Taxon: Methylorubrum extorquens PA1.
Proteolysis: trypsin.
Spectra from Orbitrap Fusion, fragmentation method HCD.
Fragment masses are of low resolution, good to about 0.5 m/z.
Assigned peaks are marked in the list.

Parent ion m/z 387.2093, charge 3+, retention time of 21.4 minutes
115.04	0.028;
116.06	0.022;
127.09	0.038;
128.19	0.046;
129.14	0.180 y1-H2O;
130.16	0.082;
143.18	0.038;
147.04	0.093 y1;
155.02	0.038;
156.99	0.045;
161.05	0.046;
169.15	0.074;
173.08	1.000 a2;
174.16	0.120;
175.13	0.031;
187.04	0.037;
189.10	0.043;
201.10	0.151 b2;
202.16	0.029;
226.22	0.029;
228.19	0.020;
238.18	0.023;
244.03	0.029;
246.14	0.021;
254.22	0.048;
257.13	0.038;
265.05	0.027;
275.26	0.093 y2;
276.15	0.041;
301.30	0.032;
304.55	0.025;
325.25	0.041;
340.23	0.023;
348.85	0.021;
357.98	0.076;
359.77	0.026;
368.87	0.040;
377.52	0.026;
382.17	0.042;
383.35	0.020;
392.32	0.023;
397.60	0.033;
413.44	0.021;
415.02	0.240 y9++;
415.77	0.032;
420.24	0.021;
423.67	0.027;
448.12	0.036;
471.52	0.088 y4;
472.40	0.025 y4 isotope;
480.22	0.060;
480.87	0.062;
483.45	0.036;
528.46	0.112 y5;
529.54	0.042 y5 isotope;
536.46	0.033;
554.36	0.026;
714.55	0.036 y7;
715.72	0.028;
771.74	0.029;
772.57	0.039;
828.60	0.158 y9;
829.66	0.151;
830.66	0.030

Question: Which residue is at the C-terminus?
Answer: It is lysine (K).

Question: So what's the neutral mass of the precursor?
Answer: 1158.606 Da; that is (m/z − 1.00728) times 3.

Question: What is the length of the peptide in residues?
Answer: 12 residues in total.

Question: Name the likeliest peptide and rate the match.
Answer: SLMGGGEGPVKK
Confidence: 99%

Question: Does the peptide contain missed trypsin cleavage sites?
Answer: The number of missed sites is 1: after K11.

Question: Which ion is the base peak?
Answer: The ion observed at m/z 173.08 is a2. It represents the first 2 residues (SL), charge 1+, minus CO.